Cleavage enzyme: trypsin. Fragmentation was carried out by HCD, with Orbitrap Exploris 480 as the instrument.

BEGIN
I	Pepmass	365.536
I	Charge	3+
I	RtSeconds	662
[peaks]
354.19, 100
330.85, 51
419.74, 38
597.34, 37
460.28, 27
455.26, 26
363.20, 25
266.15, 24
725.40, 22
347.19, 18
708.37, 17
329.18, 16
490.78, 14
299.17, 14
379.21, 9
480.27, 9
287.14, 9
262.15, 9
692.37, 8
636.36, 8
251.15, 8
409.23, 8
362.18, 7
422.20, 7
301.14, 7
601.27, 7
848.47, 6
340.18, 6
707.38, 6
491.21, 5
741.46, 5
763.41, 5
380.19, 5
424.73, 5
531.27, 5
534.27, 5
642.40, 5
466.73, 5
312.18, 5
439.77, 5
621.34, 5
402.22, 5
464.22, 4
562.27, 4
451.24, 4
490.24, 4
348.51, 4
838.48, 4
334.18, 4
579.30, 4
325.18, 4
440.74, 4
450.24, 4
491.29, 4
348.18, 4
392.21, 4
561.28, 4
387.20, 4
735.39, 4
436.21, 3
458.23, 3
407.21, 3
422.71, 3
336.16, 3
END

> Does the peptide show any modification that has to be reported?
No.

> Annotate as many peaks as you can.
y7 2+ 419.74, y5 597.34, y4 460.28, y8 2+ 455.26, y6 2+ 363.20, y6 725.40, y3 347.19, y6-NH3 708.37, y3-H2O 329.18, y9 2+ 490.78, y5 2+ 299.17, IQH internal 379.21, HI internal 251.15, HIE-H2O internal 362.18, y6-H2O 707.38, HIE internal 380.19, y7 838.48, AIQH internal 450.24

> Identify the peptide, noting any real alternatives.
#1 NAAIQHIEAK [secure]

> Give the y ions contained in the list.
y3, y4, y5, y6, y7, y8 and y9.

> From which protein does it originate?
Large ribosomal subunit protein bL19 (rplS, Q1D6I1), residues 3 to 12.